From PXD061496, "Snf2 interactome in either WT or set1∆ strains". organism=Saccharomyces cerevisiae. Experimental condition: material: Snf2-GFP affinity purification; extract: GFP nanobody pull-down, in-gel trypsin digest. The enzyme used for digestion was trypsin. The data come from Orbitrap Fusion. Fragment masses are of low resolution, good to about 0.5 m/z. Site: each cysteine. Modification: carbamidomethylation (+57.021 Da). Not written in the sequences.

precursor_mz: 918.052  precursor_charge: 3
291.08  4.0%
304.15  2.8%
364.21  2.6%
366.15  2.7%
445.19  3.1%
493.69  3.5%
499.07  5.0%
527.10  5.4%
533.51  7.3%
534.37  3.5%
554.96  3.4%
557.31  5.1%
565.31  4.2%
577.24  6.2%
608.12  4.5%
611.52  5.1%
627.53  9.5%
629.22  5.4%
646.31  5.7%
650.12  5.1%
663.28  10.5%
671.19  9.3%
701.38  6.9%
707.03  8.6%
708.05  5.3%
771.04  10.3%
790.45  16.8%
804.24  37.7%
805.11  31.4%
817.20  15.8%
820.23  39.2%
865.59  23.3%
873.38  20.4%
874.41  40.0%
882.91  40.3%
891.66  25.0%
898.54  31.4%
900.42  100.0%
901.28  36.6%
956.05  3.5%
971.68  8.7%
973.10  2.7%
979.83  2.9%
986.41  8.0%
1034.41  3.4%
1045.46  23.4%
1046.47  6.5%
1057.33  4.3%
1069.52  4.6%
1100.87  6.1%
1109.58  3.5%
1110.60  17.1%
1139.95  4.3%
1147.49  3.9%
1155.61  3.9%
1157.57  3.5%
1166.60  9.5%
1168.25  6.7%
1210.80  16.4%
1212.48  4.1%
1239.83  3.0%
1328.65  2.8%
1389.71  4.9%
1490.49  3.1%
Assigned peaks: 557.31 = y4; 671.19 = y5; 986.41 = y8; 493.69 = y8(2+); 1328.65 = y11; 873.38 = y15(2+); 971.68 = y17(2+); 1109.58 = y19(2+); 663.28 = b7; 611.52 = b12(2+); 817.20 = b16-H2O(2+); 874.41 = b17-H2O(2+); 882.91 = y24-H2O(3+) or b17(2+); 1166.60 = y20(2+) or b22(2+)
Peptide call: SSSASNEFVPNTSDNNNNSNNHNMR with an M+1 precursor
ID confidence: 75%